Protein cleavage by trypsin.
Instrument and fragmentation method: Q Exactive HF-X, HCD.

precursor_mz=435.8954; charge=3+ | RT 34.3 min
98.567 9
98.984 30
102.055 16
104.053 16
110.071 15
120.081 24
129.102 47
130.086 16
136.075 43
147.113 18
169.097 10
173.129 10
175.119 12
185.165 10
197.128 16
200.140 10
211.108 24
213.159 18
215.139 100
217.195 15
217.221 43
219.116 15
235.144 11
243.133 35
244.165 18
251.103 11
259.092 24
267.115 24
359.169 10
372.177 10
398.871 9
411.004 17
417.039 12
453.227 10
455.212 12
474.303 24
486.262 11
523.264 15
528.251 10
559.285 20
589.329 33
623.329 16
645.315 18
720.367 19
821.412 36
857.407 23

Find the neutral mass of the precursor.
That works out to 1304.664 Da: (m/z − 1.00728) × 3.

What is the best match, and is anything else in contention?
1. LEEITMDGAKAK	0.99

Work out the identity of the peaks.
{"imm E": 102.055, "imm M": 104.053, "y1-H2O": 129.102, "y1-NH3": 130.086, "y1": 147.113, "y2-H2O": 200.140, "a2": 215.139, "b2": 243.133, "b3": 372.177, "y5": 474.303, "y10-H2O(2+)": 523.264, "y6": 589.329, "y7": 720.367, "y8": 821.412}